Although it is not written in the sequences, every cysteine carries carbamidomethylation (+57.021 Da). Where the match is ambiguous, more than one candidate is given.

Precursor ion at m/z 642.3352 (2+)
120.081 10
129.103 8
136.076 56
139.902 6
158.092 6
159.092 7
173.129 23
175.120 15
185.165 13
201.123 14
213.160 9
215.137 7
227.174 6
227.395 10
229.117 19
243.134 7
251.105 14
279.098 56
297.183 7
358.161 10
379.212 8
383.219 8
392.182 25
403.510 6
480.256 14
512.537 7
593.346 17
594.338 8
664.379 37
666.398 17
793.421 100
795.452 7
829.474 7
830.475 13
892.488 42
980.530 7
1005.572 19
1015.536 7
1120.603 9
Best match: YDLVEAITGFR (confident)
PTMs: none
Explained intensity: 74%
Cleavages seen: 9 of 10
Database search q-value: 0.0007
Protein: NADH-quinone oxidoreductase subunit C/D (nuoC, Q8XCW9)
Protein's organism: Escherichia coli
Termini: one end was not made by the enzyme
Stretches of unproven order: G9-F10
Annotated peaks: 175.120 y(1) | 379.212 y(3) | 480.256 y(4) | 593.346 y(5) | 664.379 y(6) | 793.421 y(7) | 892.488 y(8) | 1005.572 y(9) | 1120.603 y(10) | 279.098 b(2) | 392.182 b(3) | 158.092 y(1)-17 | 251.105 a(2) | 185.165 int. LV-28 | 201.123 int. DL-28 | 213.160 int. LV | 215.137 int. IT | 229.117 int. DL | 120.081 Imm-F | 136.076 Imm-Y

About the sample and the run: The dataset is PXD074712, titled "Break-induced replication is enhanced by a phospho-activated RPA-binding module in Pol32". The study covers Escherichia coli and Saccharomyces cerevisiae. The sample: material: recombinant Trx-Pol32 RBM (aa 248-264) fusion protein expressed in E. coli; treatment: in vitro kinase reaction with TAP-tagged Cka2. The protease used was trypsin. Tandem mass spectra were obtained on Orbitrap Exploris 480 by means of HCD fragmentation.